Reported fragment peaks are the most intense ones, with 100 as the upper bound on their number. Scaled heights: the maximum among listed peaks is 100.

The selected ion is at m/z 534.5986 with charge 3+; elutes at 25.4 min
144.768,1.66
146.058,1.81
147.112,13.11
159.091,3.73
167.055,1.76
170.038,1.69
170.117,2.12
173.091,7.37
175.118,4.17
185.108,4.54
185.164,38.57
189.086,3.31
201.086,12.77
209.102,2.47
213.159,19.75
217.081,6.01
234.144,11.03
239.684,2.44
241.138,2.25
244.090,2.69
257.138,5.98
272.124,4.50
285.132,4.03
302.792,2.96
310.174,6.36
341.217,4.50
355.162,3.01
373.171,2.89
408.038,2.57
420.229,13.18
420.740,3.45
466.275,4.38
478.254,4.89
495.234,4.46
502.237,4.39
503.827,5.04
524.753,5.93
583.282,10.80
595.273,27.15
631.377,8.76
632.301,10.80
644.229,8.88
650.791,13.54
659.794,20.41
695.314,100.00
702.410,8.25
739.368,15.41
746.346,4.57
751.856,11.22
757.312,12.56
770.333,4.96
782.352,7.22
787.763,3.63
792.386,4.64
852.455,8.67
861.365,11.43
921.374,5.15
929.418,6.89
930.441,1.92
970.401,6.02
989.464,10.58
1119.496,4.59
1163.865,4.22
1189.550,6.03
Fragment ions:
* 695.314 = y12(2+)
* 185.164 = a2
* 595.273 = y10(2+)
* 659.794 = y11(2+)
* 213.159 = b2
* 650.791 = y11-H2O(2+)
* 147.112 = y1
* 201.086 = int AE
* 861.365 = y7
* 751.856 = y13(2+)
* 234.144 = y2
* 632.301 = y5
* 989.464 = y8
* 173.091 = int AE-CO
* 1189.550 = y10
* 746.346 = y6
* 272.124 = int AEA
* 495.234 = y8(2+)
* 159.091 = imm. W
* 355.162 = int EKD-H2O
* 373.171 = int EKD
Candidates, best first:
#1 VLAEAEKDNPDWSK: 0.99
Precursor mass error: +0.4 ppm | Share of listed intensity explained: 60% | Bonds covered: 10 of 13 | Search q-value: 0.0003 | Order not fixed by the main ion series: A5-E6, P10-W12

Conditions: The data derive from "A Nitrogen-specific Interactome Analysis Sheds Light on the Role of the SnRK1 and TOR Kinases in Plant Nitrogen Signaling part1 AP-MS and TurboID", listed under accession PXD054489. The sample originates from Arabidopsis thaliana. Experimental condition: strain: PSB-D cell culture; material: cell suspension culture cells. Proteins were cut into peptides with trypsin. Instrument: Q Exactive.